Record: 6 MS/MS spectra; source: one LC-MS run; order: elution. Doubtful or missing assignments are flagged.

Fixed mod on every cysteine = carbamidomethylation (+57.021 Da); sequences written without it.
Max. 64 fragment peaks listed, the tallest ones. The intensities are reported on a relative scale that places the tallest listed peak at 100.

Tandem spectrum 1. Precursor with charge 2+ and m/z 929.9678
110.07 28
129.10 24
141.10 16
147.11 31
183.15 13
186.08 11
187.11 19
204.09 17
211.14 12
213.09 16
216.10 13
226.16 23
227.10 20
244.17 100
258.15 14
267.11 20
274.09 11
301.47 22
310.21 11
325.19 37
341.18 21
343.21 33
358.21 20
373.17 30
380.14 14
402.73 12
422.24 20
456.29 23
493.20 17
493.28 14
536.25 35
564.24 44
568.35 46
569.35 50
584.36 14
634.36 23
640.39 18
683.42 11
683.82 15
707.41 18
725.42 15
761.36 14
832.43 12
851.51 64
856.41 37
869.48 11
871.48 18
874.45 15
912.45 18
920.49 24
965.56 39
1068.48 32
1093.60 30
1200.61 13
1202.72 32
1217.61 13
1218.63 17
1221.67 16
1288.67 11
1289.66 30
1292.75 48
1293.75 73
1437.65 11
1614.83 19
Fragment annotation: [(343.21, "y3"), (456.29, "y4"), (584.36, "y5"), (683.42, "y6"), (851.51, "y8"), (965.56, "y9"), (1093.60, "y10"), (1221.67, "y11"), (187.11, "b2")]
Candidates:
  SVTDYAQQNPAVQLPAR picked at isotope +1 - 0.75
  SVTDYAQ[Deamidated]QNPAVQLPAR - 0.15
Protein match: Unconventional myosin-VI (MYO6, Q29122)

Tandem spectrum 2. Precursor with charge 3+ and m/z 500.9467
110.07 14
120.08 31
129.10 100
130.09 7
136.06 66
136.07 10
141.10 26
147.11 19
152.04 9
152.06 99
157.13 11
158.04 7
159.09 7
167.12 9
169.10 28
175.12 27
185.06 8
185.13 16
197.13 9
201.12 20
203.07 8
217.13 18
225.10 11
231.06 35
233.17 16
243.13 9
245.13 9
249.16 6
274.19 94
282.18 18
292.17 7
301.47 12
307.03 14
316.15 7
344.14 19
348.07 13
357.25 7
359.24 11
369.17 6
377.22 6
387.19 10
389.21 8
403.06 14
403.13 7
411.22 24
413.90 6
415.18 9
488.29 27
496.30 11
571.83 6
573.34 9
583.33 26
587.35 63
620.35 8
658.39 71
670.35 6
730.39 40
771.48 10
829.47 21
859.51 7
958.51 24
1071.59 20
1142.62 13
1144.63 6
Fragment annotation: [(175.12, "y1"), (359.24, "y3"), (496.30, "y4"), (583.33, "y5"), (292.17, "y5^2"), (730.39, "y6"), (829.47, "y7"), (958.51, "y8"), (1071.59, "y9"), (1142.62, "y10"), (571.83, "y10^2"), (620.35, "y11^2"), (413.90, "y11^3"), (670.35, "b6"), (282.18, "int PAL"), (411.22, "int PALE"), (110.07, "imm. H"), (120.08, "imm. F")]
Candidates:
  KMPALEVFSHALR picked at isotope +2 - 0.99
Residues whose order the peaks leave open: K1-M2, A11-L12

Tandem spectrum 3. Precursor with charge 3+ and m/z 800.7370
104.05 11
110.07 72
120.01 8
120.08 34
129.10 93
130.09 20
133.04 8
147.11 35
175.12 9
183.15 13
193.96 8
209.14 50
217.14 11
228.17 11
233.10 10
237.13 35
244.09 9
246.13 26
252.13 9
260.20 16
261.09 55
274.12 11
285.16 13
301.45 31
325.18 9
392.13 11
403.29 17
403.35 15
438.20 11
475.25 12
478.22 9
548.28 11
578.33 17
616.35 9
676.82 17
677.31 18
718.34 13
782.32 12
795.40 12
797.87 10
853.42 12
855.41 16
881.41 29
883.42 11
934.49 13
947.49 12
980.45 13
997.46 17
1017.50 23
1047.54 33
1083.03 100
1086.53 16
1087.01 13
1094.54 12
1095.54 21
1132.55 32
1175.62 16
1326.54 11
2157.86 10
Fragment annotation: [(147.11, "y1"), (260.20, "y2"), (578.33, "y5"), (934.49, "y8"), (1175.62, "y10"), (1087.01, "y18^2"), (228.17, "b2"), (677.31, "b11^2"), (855.41, "b14^2"), (997.46, "b17^2"), (129.10, "y1-18"), (130.09, "y1-17"), (325.18, "b3-17"), (110.07, "imm. H"), (120.08, "imm. F")]
Candidates:
  KVNESTQN[Deamidated]WHQLENIGNFIK - 0.35
  KVNESTQNWHQLENIGNFIK picked at isotope +1 - 0.25
  KVN[Deamidated]ESTQNWHQLENIGNFIK - 0.20

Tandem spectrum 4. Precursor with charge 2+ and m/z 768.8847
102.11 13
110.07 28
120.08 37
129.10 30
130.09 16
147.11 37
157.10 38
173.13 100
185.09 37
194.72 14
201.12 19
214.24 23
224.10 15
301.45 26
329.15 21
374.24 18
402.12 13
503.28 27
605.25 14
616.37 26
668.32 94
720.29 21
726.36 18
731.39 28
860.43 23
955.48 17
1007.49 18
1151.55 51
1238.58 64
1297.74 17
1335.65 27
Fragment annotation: [(147.11, "y1"), (374.24, "y3"), (503.28, "y4"), (616.37, "y5"), (731.39, "y6"), (860.43, "y7"), (1007.49, "y8"), (1151.55, "y10"), (1238.58, "y11"), (1335.65, "y12"), (668.32, "y12^2"), (201.12, "b2"), (129.10, "y1-18"), (130.09, "y1-17"), (173.13, "a2"), (157.10, "int PS-28"), (185.09, "int PS"), (329.15, "int PSGS"), (120.08, "imm. F")]
Candidates:
  SIPSGSFEDLENLK picked at isotope +1 - 0.99
Residues whose order the peaks leave open: S1-I2, G5-S6, N12-L13

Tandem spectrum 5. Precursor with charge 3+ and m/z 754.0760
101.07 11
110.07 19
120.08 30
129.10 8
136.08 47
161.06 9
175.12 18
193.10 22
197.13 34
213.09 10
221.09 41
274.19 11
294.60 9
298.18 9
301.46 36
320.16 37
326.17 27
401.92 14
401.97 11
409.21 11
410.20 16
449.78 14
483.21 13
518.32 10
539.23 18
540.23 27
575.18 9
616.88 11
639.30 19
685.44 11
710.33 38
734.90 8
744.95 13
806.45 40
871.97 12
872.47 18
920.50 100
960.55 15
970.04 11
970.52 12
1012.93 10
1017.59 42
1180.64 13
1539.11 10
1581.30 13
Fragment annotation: [(175.12, "y1"), (806.45, "y15^2"), (871.97, "y16^2"), (920.50, "y17^2"), (970.04, "y18^2"), (221.09, "b2"), (320.16, "b3"), (193.10, "a2"), (136.08, "imm. Y"), (872.47, "y16^2+i")]
Candidates:
  GYVVPMPTAGILSCTVALRPR picked at isotope +2 - 0.90
Residues whose order the peaks leave open: G1-Y2, P7-P20

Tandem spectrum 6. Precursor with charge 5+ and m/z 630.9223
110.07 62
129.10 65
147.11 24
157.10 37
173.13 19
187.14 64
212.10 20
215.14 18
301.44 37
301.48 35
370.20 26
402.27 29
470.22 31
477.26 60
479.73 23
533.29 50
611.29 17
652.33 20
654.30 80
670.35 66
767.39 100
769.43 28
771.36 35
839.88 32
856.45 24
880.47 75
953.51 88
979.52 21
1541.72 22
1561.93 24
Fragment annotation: [(147.11, "y1"), (533.29, "y5"), (670.35, "y6"), (856.45, "y8"), (953.51, "y9"), (477.26, "y9^2"), (1541.72, "y14"), (771.36, "y14^2"), (157.10, "b1"), (654.30, "b5"), (767.39, "b6"), (880.47, "b7"), (129.10, "a1"), (187.14, "int TL-28"), (212.10, "int NP"), (215.14, "int TL"), (110.07, "imm. H")]
Candidates:
  [Carbamyl]-LLSHCLLVTLAAHHPDDFNPSVHASLDK - 0.40

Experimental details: The biological material was derived from Sus scrofa domesticus. Proteolysis: trypsin. Which instrument and fragmentation? Q Exactive HF and HCD.